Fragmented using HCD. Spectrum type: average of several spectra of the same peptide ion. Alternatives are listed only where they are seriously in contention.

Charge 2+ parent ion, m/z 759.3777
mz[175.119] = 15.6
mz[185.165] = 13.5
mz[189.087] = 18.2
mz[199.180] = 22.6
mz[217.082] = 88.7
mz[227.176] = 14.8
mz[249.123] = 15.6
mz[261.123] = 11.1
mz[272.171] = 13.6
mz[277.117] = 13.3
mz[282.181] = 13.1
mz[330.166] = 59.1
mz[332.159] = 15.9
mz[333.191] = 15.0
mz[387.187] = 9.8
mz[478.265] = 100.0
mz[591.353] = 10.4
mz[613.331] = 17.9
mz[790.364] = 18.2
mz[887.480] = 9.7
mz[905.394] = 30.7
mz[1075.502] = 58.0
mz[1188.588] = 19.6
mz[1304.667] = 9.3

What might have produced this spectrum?
SEIIGIDINDDWK
Estimated confidence: very strong, 99%

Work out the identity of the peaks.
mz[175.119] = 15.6 unknown
mz[185.165] = 13.5 unknown
mz[189.087] = 18.2 a2
mz[199.180] = 22.6 internal II-CO
mz[217.082] = 88.7 b2
mz[227.176] = 14.8 internal II
mz[249.123] = 15.6 unknown
mz[261.123] = 11.1 unknown
mz[272.171] = 13.6 unknown
mz[277.117] = 13.3 unknown
mz[282.181] = 13.1 unknown
mz[330.166] = 59.1 b3
mz[332.159] = 15.9 unknown
mz[333.191] = 15.0 y2
mz[387.187] = 9.8 unknown
mz[478.265] = 100.0 unknown
mz[591.353] = 10.4 unknown
mz[613.331] = 17.9 unknown
mz[790.364] = 18.2 y6
mz[887.480] = 9.7 unknown
mz[905.394] = 30.7 y7
mz[1075.502] = 58.0 y9
mz[1188.588] = 19.6 y10
mz[1304.667] = 9.3 unknown